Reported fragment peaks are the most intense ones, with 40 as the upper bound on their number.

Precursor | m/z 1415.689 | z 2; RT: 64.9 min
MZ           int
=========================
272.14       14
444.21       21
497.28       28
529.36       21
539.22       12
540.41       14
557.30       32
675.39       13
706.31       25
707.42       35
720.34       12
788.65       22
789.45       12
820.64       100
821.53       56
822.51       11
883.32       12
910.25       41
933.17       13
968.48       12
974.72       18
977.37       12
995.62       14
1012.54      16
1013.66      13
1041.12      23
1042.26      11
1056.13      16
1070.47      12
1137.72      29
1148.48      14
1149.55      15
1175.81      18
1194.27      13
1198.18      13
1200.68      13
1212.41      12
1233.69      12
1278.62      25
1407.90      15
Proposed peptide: SLENIYYEPEGQECGPSINPLPKPR - almost certain, 99%
Modifications: none
Matched intensity: 56%
Cleavages seen: 10 of 24
Precursor neutral mass: 2829.363 Da
Order taken from the database: S1-N4, P9-C14, G15-I18, P20-L21, P22-K23, P24-R25
Marked peaks:
* 821.53 = y(7)
* 910.25 = y(17)²⁺
* 707.42 = y(6)
* 557.30 = b(5)
* 1137.72 = y(20)²⁺
* 497.28 = y(4)
* 1278.62 = y(12) or b(11)-NH3
* 444.21 = b(4)
* 529.36 = a(5)
* 1175.81 = y(11)
* 974.72 = y(18)²⁺
* 1012.54 = b(8)
* 1056.13 = y(19)²⁺
* 272.14 = y(2)
* 540.41 = b(5)-NH3
* 1194.27 = y(21)²⁺
* 1013.66 = b(8) 13C
* 539.22 = b(5)-H2O
* 720.34 = b(6)
* 883.32 = b(7)
* 822.51 = y(7) 13C

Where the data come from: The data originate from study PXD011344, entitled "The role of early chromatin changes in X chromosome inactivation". The sample under study is from Mus musculus. Conditions of this sample: strain: TX1072 female embryonic stem cell line or derived clone; material: embryonic stem cell nuclear extract; extract: anti-FLAG immunoprecipitation, on-bead digest. Protease: trypsin. Instrument: Orbitrap Fusion (fragmentation by HCD). Expect fragment mass errors of up to 0.5 m/z.